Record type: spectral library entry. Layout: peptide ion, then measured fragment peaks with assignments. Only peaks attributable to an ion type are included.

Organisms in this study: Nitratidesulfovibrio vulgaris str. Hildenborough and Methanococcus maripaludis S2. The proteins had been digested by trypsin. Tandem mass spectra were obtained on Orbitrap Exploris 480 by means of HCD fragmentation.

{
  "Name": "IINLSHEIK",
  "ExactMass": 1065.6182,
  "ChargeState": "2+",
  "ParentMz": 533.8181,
  "mz": [110.072, 129.103, 130.087, 147.113, 199.180, 227.176, 260.197, 323.210, 341.222, 354.141, 420.738, 467.225, 526.302, 613.333, 708.403, 726.416, 807.438, 823.440, 840.460, 953.546],
  "rel": [5, 65, 6, 14, 70, 20, 8, 5, 12, 6, 6, 8, 10, 28, 5, 22, 9, 9, 100, 23],
  "assignment": ["H immonium", "y1-H2O", "y1-NH3", "y1", "a2", "b2", "y2", "b3-H2O", "b3", "internal SHE", "y7^2+", "internal LSHE", "y4", "y5", "y6-H2O", "y6", "b7", "y7-NH3", "y7", "y8"]
}
P(correct): 0.99

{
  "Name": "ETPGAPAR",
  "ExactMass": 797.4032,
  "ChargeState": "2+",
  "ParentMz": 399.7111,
  "mz": [102.055, 112.088, 175.120, 203.105, 226.120, 228.147, 284.665, 343.211, 414.251, 471.269, 568.323],
  "rel": [44, 7, 15, 13, 12, 19, 100, 45, 9, 60, 71],
  "assignment": ["a1", "R-NH3 immonium", "y1", "a2", "internal PGA", "y2-H2O", "y6^2+", "y3", "y4", "y5", "y6"]
}
P(correct): 0.99

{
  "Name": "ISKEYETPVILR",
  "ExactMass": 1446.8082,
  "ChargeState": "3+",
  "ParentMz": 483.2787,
  "mz": [102.055, 136.076, 169.134, 173.129, 175.119, 183.114, 197.129, 201.124, 216.134, 288.204, 299.209, 345.178, 401.288, 477.272, 500.357, 597.410, 658.868, 659.359, 667.875, 698.464, 750.370, 827.496, 833.414, 990.569, 1101.600, 1119.614],
  "rel": [8, 24, 15, 27, 22, 5, 9, 20, 9, 9, 47, 4, 43, 5, 39, 100, 8, 6, 10, 11, 9, 6, 5, 6, 4, 9],
  "assignment": ["E immonium", "Y immonium", "internal PV-CO", "a2", "y1", "b2-H2O", "internal PV", "b2", "internal SK", "y2", "y5^2+", "internal SKE", "y3", "precursor-H2O^3+", "y4", "y5", "y11-H2O^2+", "y11-NH3^2+", "y11^2+", "y6", "b6", "y7", "b7-H2O", "y8", "y9-H2O", "y9"]
}
P(correct): 0.99